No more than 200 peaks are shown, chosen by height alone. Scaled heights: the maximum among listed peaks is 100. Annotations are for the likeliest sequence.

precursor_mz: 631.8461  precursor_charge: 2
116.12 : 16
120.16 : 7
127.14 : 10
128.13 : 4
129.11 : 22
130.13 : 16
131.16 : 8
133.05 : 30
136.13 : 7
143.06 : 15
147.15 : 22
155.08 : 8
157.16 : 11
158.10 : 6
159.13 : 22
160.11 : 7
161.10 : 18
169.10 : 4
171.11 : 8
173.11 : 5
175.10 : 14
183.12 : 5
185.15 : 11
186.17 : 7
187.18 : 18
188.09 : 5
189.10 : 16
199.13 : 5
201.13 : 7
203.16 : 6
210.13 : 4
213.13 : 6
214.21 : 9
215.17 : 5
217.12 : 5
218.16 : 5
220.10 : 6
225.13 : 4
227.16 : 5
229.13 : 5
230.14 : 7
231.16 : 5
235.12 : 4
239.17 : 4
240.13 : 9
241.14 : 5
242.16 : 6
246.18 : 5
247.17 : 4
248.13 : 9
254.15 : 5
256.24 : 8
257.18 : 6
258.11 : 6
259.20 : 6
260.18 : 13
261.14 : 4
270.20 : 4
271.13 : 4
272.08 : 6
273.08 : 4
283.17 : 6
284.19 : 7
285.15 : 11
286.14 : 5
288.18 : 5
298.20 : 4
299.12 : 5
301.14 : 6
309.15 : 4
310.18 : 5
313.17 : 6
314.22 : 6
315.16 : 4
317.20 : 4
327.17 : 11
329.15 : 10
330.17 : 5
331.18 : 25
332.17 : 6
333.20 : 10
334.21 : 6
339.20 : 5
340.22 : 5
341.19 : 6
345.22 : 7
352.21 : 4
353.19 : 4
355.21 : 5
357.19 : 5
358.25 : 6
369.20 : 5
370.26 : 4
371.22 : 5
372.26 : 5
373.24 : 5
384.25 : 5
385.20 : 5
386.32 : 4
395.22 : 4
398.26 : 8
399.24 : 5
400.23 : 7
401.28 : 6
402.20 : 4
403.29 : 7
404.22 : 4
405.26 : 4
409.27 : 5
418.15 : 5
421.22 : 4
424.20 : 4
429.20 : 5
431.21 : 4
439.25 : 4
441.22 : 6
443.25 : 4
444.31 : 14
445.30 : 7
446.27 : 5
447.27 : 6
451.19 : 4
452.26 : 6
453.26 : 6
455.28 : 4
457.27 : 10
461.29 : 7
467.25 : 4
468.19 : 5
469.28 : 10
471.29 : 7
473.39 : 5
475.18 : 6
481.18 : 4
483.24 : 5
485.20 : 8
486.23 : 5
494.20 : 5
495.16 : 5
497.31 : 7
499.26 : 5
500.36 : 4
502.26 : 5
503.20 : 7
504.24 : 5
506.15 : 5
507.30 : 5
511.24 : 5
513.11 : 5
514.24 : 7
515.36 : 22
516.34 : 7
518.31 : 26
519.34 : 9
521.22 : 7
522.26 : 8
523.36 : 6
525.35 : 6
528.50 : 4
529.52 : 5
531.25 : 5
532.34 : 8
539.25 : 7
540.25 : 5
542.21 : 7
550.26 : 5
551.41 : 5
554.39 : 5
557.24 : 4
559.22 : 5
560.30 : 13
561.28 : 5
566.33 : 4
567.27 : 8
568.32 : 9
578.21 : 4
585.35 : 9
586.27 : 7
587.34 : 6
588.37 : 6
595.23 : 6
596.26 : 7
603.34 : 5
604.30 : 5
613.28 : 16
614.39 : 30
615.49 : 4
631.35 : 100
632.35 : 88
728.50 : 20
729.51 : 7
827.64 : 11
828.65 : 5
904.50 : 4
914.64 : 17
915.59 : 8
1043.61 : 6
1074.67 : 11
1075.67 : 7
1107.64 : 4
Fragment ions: 129.11 is y1-H2O | 147.15 is y1 | 161.10 is a2 | 171.11 is b2-H2O | 189.10 is b2 | 242.16 is y2-H2O | 260.18 is y2 | 331.18 is y3 | 418.15 is b4-H2O | 444.31 is y4 | 497.31 is y5-H2O | 515.36 is y5 | 516.34 is y5 iso1 | 614.39 is y6 | 615.49 is y6 iso1 | 728.50 is y7 | 729.51 is y7 iso1 | 827.64 is y8 | 828.65 is y8 iso1 | 914.64 is y9 | 915.59 is y9 iso1 | 1074.67 is y10 | 1075.67 is y10 iso1
Peptide call: STC[Carbamidomethyl]SVNVALALK
Certainty: almost certain
Mods: carbamidomethylation on C3
Monoisotopic mass: 1261.6700 Da
Error: +6.0 ppm
Bond coverage: 10 of 11
Source protein: MRP protein, putative (Tb11.01.3600, Q383A7)
Taxon: Trypanosoma brucei
Order taken from the database: S1-T2

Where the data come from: The biological material was derived from Trypanosoma brucei. Recorded for this sample: strain: procyclic form 29-13; material: mitochondrial extract; extract: streptavidin pulldown of biotinylated proteins; genotype: RESC8-TurboID, RESC14 RNAi. The peptides come from proteins digested with trypsin. Precursors were fragmented using HCD; instrument: Orbitrap Fusion Lumos. Fragment m/z values are accurate only to about 0.5.